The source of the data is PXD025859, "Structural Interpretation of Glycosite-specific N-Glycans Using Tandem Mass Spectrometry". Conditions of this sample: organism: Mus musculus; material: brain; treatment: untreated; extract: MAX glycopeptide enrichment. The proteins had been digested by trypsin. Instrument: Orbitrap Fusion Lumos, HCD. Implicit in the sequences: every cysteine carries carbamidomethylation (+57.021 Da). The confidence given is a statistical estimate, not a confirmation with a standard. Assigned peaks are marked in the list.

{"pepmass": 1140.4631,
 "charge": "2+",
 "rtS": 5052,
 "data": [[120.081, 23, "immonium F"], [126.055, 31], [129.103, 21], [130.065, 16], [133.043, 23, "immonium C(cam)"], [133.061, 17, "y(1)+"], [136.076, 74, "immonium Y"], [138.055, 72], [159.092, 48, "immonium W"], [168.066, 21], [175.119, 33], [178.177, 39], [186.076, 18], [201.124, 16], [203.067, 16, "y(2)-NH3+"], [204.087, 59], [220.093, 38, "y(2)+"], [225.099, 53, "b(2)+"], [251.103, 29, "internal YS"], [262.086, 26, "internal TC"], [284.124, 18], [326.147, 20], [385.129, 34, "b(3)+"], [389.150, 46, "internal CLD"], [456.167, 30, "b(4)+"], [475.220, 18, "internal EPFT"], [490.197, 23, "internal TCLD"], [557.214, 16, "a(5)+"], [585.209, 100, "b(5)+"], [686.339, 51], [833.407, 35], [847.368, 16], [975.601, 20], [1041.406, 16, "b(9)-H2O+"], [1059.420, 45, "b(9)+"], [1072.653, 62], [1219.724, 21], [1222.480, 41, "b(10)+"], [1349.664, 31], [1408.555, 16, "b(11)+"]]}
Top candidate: SHCAEPFTEYWTCLDYSN
Match confidence: 99%
Also possible: none in contention
Modifications: only the fixed ones | Molecular formula: C100H134N24O34S2 | Mass error: +7.9 ppm | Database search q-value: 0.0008 | From protein: NADH dehydrogenase [ubiquinone] 1 alpha subcomplex subunit 8 (Ndufa8, Q9DCJ5) | Residues: 76-93 | Neutral mass: 2278.912 Da | Order not fixed by the main ion series: S1-H2, P6-E9, T12-Y16